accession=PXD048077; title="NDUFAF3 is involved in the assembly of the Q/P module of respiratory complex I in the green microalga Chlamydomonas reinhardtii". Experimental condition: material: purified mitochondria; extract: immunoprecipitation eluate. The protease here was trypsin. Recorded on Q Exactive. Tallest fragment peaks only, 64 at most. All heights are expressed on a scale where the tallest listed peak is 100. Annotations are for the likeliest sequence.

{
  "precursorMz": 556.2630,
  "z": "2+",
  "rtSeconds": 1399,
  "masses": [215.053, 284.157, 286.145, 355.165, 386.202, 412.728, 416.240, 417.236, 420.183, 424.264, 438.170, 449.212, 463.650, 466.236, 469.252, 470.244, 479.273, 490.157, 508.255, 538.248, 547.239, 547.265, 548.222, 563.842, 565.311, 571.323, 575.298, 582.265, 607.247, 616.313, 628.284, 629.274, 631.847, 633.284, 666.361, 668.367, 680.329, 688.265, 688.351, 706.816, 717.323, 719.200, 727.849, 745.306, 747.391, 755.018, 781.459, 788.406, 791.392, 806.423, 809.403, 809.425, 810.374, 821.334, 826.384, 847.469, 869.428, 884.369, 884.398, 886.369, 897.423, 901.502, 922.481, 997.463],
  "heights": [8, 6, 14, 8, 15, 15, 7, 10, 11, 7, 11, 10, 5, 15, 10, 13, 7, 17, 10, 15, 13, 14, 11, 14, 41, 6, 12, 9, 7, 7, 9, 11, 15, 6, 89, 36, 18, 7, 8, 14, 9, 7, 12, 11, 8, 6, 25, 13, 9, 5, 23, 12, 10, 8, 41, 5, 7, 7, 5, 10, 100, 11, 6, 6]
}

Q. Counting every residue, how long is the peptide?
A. Residue count: 10.

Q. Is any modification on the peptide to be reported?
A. Yes. On the peptide: carbamidomethylation on C4.

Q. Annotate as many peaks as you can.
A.
y4: 466.24
y5 +V: 565.31
y6 +T: 666.36
y7 +C[+57.0215]: 826.38
y8 +A: 897.42
y8 2+: 449.21
b3 +DVA: 286.15
b6-H2O: 628.28
p-H2O 2+: 547.27

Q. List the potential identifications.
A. DVAC[+57.0215]TVGSFR, probability 0.99

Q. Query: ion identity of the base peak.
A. The peak at m/z 897.423 is assigned to y8, which represents the last 8 residues (ACTVGSFR), charge 1+.

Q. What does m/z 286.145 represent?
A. That peak, m/z 286.145, is b3: the first 3 residues (DVA), charge 1+.